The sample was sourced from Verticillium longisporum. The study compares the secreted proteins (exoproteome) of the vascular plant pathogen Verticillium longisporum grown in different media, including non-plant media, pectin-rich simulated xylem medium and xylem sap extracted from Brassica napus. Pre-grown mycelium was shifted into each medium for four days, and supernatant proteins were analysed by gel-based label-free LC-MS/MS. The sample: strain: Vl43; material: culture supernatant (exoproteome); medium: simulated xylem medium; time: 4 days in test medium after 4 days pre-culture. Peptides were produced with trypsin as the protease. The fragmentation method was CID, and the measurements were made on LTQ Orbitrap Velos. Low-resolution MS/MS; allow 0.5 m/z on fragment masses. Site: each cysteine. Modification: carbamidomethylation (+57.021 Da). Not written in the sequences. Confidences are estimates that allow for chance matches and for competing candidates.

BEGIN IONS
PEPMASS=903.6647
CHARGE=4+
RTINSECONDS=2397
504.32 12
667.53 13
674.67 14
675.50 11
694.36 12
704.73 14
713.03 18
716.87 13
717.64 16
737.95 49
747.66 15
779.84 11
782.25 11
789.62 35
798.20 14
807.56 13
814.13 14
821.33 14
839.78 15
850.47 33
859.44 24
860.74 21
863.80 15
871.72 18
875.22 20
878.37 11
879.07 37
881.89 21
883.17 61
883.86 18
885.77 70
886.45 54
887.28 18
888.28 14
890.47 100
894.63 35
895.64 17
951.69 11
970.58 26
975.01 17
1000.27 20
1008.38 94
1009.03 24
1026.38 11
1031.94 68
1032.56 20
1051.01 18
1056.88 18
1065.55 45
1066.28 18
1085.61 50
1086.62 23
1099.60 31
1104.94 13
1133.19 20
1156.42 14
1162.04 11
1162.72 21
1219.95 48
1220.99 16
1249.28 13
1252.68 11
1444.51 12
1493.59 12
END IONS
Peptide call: QSTTTADCTAHPAVANM(ox)QDIVLDGFTGTTSGHYK (prob. 90%)
PTMs: oxidation on M17 | Molecular formula: C151H235N43O56S2 | Explained intensity: 30% | Backbone bonds with an ion: 11 of 33 | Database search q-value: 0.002 | Observed mass: 3610.630 Da | Termini: one end was not made by the enzyme
Ion assignments: y4 = 504.32, b16(2+) = 814.13, y8 = 850.47, y25(3+) = 883.17, b18(2+) or y9 = 951.69, y28(3+) = 1008.38, b19(2+) = 1009.03, y29(3+) = 1031.94, b20(2+) = 1065.55, y31(3+) = 1099.60, y32(3+) = 1133.19, y33(3+) or y22-18(2+) = 1162.04, y23(2+) = 1219.95